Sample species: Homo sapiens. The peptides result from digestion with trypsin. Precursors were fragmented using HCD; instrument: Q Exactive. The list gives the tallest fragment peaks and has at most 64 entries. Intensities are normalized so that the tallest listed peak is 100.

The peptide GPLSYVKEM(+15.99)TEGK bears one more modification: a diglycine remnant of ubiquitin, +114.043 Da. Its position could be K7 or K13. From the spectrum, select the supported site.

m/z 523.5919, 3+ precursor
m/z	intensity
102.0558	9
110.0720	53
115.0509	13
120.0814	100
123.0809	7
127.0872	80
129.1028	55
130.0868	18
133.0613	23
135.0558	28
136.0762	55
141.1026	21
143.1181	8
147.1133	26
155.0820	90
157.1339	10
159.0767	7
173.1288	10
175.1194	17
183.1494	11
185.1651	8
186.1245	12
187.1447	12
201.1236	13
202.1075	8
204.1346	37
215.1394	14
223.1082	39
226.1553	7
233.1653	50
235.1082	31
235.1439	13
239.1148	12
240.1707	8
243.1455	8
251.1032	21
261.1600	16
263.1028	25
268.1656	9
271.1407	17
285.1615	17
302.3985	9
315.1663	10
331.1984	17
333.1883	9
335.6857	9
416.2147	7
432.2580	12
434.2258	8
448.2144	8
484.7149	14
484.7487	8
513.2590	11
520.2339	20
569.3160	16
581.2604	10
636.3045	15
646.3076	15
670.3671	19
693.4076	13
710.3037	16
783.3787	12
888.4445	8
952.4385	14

Modification site K7, peptide GPLSYVK(+114.04)EM(+15.99)TEGK. ion(s): y1 at 147.1133, y2 at 204.1346 and y6 at 710.3037 | fits: K7 | does not fit: K13.

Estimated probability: 99%
Matched peaks: 102.0558 is immonium E; 127.0872 is a2; 129.1028 is y1-H2O; 130.0868 is y1-NH3; 136.0762 is immonium Y; 147.1133 is y1; 155.0820 is b2; 186.1245 is y2-H2O; 204.1346 is y2; 240.1707 is a3; 268.1656 is b3; 315.1663 is y3-H2O; 416.2147 is y4-H2O; 434.2258 is y4; 581.2604 is y5; 646.3076 is y6-CH4SO; 710.3037 is y6; 888.4445 is y7-CH4SO; 952.4385 is y7